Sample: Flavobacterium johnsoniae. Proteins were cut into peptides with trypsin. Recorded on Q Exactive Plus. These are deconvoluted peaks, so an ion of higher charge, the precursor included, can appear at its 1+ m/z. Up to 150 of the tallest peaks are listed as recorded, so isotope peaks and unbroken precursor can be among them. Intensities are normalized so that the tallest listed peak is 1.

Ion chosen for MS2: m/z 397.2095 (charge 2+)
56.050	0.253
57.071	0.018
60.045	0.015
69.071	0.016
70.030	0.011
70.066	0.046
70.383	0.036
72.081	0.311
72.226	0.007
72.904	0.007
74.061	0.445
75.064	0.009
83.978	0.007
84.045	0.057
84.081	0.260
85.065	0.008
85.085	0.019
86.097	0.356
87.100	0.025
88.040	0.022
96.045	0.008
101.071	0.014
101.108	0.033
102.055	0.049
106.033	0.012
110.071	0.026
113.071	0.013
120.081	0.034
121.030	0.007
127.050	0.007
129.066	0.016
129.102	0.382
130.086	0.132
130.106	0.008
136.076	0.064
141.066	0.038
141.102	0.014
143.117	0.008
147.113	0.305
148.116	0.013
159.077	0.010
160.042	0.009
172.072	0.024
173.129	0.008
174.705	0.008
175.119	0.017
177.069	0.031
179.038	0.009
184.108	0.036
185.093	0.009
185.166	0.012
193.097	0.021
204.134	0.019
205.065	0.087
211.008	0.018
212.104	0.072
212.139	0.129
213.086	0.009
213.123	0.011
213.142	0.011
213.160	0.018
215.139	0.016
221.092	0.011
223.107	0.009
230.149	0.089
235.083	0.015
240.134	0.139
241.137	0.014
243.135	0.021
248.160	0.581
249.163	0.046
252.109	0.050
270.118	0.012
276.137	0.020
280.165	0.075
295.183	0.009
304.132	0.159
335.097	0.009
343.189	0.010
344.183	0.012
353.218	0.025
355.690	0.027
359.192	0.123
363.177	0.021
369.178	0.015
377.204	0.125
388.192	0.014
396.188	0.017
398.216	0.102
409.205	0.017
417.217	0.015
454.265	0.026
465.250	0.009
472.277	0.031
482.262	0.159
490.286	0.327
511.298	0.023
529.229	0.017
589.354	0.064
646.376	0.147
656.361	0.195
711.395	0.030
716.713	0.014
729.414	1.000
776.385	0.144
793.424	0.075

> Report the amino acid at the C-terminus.
Lysine, i.e. K.

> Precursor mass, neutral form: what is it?
It is 792.404 Da, since (m/z − 1.00728) × 2 gives that value.

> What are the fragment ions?
147.113 is y1 +K | 248.160 is y2 +T | 377.204 is y3 +E | 490.286 is y4 +L | 589.354 is y5 +V | 295.183 is y5(2+) | 646.376 is y6 +G | 205.065 is b2 +M[Oxidation]G | 304.132 is b3 +V | 417.217 is b4 +L | 129.102 is y1-H2O | 130.086 is y1-NH3 | 230.149 is y2-H2O | 359.192 is y3-H2O | 472.277 is y4-H2O | 141.066 is b2-CH4SO | 240.134 is b3-CH4SO | 353.218 is b4-CH4SO | 482.262 is b5-CH4SO | 177.069 is a2 | 276.137 is a3 | 344.183 is internal-LET | 72.081 is imm. V | 74.061 is imm. T | 84.045 is imm. E-H2O | 84.081 is imm. K-NH3 | 86.097 is imm. L/I | 101.108 is imm. K | 102.055 is imm. E | 75.064 is imm. T iso1 | 85.085 is imm. K-NH3 iso1 | 87.100 is imm. L/I iso1 | 130.106 is y1-H2O iso1 | 148.116 is y1 iso1 | 241.137 is b3-CH4SO iso1 | 249.163 is y2 iso1

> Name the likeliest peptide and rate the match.
M[Oxidation]GVLETK 0.99

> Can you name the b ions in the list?
b2, b3 and b4.

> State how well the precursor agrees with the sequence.
Error in ppm: -0.9 (calculated m/z 397.2098).

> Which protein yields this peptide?
Peptidase M1 membrane alanine aminopeptidase domain-containing protein (SAMN05444388_104142, A0A1M5MDU4), residues 204 to 210 (shared; other genes: 1).

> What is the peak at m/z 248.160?
mz=248.160; ion=y2; description=the last 2 residues (TK), charge 1+